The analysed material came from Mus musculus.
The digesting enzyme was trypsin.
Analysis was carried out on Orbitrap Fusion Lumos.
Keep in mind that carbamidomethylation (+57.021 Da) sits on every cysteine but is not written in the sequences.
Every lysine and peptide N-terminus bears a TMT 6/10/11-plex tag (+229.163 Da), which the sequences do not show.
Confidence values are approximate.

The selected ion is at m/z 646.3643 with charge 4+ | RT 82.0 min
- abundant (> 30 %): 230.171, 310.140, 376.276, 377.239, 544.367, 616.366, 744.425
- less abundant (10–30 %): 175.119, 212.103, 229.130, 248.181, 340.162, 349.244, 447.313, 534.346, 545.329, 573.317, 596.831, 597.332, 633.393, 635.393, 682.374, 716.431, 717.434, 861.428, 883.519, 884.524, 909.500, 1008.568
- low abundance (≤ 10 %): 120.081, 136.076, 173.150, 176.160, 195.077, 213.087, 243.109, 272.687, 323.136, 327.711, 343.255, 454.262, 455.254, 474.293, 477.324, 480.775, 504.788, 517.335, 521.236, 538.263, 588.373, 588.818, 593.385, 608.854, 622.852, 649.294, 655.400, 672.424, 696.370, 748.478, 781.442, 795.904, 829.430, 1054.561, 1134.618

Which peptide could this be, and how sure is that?
HSVEVQVHVM[Oxidation]SENILTGTK
Chance of being right: 90%

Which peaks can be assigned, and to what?
230.171: whole tag
376.276: y1
454.262: b2
455.254: b6(2+)
477.324: y2
504.788: b7(2+)
534.346: y3
573.317: b8(2+)
622.852: b9(2+)
635.393: y4
682.374: b4
696.370: b10(2+)
748.478: y5
781.442: b5
861.428: b13(2+)
909.500: b6
1008.568: b7

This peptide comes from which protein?
Cytosolic acyl coenzyme A thioester hydrolase (Acot7, Q91V12), residues 135 to 153.

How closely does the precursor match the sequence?
The calculated m/z equals 646.3558; accordingly, the error equals +13.2 ppm.